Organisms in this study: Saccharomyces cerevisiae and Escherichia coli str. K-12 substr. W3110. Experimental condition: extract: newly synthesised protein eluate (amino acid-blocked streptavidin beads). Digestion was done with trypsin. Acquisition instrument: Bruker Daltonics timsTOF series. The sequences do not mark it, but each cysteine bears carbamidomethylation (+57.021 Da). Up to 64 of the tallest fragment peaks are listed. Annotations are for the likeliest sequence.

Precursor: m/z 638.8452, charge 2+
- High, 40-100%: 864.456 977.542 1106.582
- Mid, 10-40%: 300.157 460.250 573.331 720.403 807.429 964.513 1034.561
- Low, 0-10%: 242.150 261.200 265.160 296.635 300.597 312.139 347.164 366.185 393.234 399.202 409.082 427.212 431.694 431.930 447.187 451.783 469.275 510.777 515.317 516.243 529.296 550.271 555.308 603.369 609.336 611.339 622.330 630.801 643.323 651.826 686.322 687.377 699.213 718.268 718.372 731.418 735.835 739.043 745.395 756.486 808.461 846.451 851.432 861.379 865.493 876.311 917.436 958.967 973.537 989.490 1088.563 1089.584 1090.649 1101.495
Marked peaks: 347.164 is y3 +GRD | 460.250 is y4 +L | 573.331 is y5 +L | 720.403 is y6 +F | 807.429 is y7 +S | 864.456 is y8 +G | 977.542 is y9 +I | 1106.582 is y10 +E | 300.157 is b3 +AVE | 846.451 is y8-H2O | 1088.563 is y10-H2O
Hits:
#1 AVEIGSFLLGRD 99%
Modified residues: none | Precursor error: -5.1 ppm | Explained intensity: 55% | Backbone bonds with an ion: 8 of 11 | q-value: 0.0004 | Protein match: Tryptophanase (tnaA, Q8XB34) | Taxon: Escherichia coli | Specificity: one end was not made by the enzyme | Order not shown by the fragments: A1-V2, G10-D12